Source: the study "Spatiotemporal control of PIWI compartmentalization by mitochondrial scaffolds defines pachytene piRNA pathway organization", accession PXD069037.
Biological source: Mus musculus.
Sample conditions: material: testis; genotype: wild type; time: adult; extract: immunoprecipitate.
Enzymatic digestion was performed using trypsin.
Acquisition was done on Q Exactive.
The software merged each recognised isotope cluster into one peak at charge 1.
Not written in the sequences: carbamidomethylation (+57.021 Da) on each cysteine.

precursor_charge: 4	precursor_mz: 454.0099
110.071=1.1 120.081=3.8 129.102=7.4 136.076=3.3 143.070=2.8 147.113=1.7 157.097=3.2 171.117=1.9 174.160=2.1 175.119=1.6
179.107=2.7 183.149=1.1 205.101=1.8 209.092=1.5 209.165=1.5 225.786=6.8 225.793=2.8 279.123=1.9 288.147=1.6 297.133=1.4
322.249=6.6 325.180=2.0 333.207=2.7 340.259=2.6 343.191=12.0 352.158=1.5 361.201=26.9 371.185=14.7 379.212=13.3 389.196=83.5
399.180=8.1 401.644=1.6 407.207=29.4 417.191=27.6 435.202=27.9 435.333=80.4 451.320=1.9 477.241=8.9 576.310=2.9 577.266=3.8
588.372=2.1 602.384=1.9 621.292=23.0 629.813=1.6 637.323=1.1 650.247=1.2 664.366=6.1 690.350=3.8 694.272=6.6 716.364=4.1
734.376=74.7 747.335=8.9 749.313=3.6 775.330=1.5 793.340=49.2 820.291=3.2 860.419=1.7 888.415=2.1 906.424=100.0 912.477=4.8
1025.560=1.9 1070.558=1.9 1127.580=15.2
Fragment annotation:
ion	m/z
y1	175.119
y5	477.241
y6	576.310
b8	912.477
b9	1025.560
Best match: LDKGQIQEIVLVGGSTR
Posterior probability: 90%
Modified residues: none
Explained intensity: 3%
Backbone bonds with an ion: 5 of 16
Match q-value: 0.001
Stretches of unproven order: L1-E8, V10-L11, G13-T16